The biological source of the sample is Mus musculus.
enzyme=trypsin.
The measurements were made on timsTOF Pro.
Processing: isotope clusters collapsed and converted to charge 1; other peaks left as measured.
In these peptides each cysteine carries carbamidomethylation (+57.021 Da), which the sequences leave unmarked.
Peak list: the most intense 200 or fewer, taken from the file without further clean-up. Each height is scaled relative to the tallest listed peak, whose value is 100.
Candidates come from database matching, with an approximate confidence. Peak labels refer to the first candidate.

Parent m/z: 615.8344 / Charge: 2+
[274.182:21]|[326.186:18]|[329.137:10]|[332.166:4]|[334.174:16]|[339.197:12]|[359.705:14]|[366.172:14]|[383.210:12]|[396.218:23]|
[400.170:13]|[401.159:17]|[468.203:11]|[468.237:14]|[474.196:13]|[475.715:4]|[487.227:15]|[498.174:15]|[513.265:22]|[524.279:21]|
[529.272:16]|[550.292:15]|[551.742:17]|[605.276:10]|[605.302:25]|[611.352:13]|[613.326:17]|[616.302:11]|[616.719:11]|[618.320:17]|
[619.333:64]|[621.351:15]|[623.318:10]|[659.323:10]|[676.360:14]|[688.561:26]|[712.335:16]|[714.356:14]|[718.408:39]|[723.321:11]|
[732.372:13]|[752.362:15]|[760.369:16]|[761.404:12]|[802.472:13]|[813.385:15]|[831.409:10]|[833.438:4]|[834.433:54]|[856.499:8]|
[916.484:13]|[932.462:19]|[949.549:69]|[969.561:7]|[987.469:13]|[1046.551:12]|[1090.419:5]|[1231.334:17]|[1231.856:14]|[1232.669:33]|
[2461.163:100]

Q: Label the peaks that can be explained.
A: 383.210 is y3, 619.333 is y5, 718.408 is y6, 359.705 is y6++, 833.438 is y7, 1046.551 is y9, 513.265 is b5, 550.292 is y10-H2O++, 732.372 is b7-NH3

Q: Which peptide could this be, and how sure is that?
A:
* LANVDVHVAHR, 99%

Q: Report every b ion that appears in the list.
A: b5.

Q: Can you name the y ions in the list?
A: y3, y5, y6, y7 and y9.

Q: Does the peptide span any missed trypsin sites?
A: Zero missed sites.